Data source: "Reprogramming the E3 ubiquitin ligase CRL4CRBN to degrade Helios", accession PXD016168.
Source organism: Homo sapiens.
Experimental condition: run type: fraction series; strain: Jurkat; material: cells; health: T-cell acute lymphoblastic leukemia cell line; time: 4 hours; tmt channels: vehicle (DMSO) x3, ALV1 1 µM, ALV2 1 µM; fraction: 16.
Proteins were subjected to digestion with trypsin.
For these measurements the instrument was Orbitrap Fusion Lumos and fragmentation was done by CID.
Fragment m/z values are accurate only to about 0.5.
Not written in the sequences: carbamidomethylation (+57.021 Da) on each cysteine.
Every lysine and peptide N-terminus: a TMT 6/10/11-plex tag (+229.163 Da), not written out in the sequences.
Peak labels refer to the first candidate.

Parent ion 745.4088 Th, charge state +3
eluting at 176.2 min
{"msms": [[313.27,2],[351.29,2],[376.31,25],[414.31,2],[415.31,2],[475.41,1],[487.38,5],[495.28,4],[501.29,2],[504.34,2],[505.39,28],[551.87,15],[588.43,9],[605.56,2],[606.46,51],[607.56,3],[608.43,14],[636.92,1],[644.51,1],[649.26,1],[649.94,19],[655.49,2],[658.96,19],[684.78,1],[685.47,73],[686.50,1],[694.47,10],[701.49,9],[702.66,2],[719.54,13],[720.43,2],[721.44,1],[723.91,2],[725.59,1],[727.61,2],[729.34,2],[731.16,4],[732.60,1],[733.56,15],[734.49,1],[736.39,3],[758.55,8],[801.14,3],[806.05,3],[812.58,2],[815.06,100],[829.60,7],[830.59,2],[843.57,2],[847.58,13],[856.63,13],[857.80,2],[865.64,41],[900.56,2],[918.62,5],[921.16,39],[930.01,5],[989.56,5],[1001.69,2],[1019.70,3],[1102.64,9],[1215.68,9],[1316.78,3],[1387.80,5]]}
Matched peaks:
mz,ion
376.31,y1
505.39,y2
606.46,y3
719.54,y4
847.58,y5
918.62,y6
1019.70,y7
729.34,b4
989.56,b6
1102.64,b7
551.87,b7^2+
1215.68,b8
608.43,b8^2+
1316.78,b9
658.96,b9^2+
1387.80,b10
694.47,b10^2+
758.55,b11^2+
815.06,b12^2+
865.64,b13^2+
487.38,y2-H2O
588.43,y3-H2O
829.60,y5-H2O
1001.69,y7-H2O
649.94,b9-H2O^2+
685.47,b10-H2O^2+
806.05,b12-H2O^2+
856.63,b13-H2O^2+
921.16,b14-H2O^2+
701.49,y4-H2O or a4
607.56,y3 iso1
720.43,y4 iso1
Suggested sequence: QQNEMEILTAQLTEK - 0.99
Modified residues: only the fixed ones | Theoretical neutral mass: 2233.2030 Da | Precursor error: +0.7 ppm | Protein match: Kinesin-like protein KIF20B (KIF20B, Q96Q89) | Location: 1497-1511 | Order taken from the database: Q1-E4, M5-E6